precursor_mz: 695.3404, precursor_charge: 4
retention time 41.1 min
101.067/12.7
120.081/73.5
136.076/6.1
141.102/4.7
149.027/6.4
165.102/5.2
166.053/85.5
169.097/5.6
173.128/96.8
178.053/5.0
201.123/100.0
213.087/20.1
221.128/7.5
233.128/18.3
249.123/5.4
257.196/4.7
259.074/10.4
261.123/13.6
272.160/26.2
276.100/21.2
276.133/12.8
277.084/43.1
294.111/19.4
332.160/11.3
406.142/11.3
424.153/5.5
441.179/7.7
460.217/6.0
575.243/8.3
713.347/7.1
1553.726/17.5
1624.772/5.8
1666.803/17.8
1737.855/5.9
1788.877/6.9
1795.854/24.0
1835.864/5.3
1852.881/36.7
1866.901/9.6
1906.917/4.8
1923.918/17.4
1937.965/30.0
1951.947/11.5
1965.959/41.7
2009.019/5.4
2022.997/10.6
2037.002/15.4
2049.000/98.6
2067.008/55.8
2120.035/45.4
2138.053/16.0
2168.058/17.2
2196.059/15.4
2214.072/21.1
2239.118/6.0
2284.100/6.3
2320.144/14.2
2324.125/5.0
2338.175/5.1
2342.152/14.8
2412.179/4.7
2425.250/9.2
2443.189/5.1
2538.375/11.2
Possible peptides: {"SLAPYAQDTQEKLNHQLEGLTFQM[+15.9949]": 0.90}
Modifications: oxidation on M24
Calculated mass: 2777.3330 Da
Share of listed intensity explained: 62%
Bonds covered: 7 of 23
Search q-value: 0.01
Species: Homo sapiens
Marked peaks:
201.123 → b_2
2049.000 → b_18-H2O
173.128 → a_2
166.053 → y_1
120.081 → imm(F)
2067.008 → b_18
277.084 → y_2-NH3
1937.965 → b_17
272.160 → b_3
276.100 → y_2-H2O
294.111 → y_2
233.128 → PY-CO internal
2320.144 → b_21-H2O
261.123 → PY internal
276.133 → FQ internal
332.160 → APY internal
575.243 → PYAQD internal
441.179 → y_3
221.128 → TF-CO internal
136.076 → imm(Y)
460.217 → PYAQ internal
169.097 → AP internal
424.153 → y_3-NH3
249.123 → TF internal
2338.175 → b_21
2443.189 → y_21-CH4SO
141.102 → AP-CO internal

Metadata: The origin of the sample is Homo sapiens. Recorded for this sample: material: serum. These are peptides measured without any protease digest. Tandem mass spectra were obtained on Q Exactive.